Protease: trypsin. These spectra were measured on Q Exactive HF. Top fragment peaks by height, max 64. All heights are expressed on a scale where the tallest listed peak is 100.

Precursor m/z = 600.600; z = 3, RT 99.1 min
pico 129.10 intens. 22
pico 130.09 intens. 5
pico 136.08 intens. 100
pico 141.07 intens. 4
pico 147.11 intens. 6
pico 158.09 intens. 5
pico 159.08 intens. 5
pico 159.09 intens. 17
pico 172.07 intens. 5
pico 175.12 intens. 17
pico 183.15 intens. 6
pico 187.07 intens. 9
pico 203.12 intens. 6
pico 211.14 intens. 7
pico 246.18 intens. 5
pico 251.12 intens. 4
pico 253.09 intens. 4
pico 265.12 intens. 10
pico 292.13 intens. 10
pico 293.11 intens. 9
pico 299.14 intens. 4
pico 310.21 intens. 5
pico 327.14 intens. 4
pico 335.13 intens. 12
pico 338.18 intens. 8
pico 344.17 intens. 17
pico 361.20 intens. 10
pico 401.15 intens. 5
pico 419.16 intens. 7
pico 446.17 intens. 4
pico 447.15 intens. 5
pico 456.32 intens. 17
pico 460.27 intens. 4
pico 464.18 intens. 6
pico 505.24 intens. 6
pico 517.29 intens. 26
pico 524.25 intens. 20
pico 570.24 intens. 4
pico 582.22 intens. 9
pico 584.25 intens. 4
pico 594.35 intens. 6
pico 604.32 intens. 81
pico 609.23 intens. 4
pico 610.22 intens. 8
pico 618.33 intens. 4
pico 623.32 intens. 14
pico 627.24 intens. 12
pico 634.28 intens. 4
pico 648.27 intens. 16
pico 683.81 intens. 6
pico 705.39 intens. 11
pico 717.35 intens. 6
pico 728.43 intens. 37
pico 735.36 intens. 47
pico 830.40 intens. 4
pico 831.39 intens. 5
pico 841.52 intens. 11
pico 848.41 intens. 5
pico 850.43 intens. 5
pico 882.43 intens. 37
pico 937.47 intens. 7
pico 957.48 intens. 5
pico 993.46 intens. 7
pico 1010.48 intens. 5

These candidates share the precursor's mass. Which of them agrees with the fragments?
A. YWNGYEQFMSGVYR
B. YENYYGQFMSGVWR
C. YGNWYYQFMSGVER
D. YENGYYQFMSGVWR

Best fit: D
b and y ions matched to peaks: 2 for A, 9 for B, 2 for C and 11 for D.

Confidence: 99%
Peak identities: 175.12 is y1 | 361.20 is y2 | 460.27 is y3 | 517.29 is y4 | 604.32 is y5 | 735.36 is y6 | 882.43 is y7 | 1010.48 is y8 | 293.11 is b2 | 464.18 is b4 | 627.24 is b5 | 158.09 is y1-NH3 | 344.17 is y2-NH3 | 717.35 is y6-H2O | 993.46 is y8-NH3 | 446.17 is b4-H2O | 447.15 is b4-NH3 | 609.23 is b5-H2O | 610.22 is b5-NH3 | 265.12 is a2 | 172.07 is internal NG | 292.13 is internal YQ | 335.13 is internal NGY | 570.24 is internal YQFM | 136.08 is Y immonium | 159.09 is W immonium
Likely also present: IYNNITELIGNTPIVK, 3+, precursor 601.34. Ions: 147.11 is y1 | 246.18 is y2 | 456.32 is y4 | 505.24 is b4 | 618.33 is b5 | 728.43 is y7 | 841.52 is y8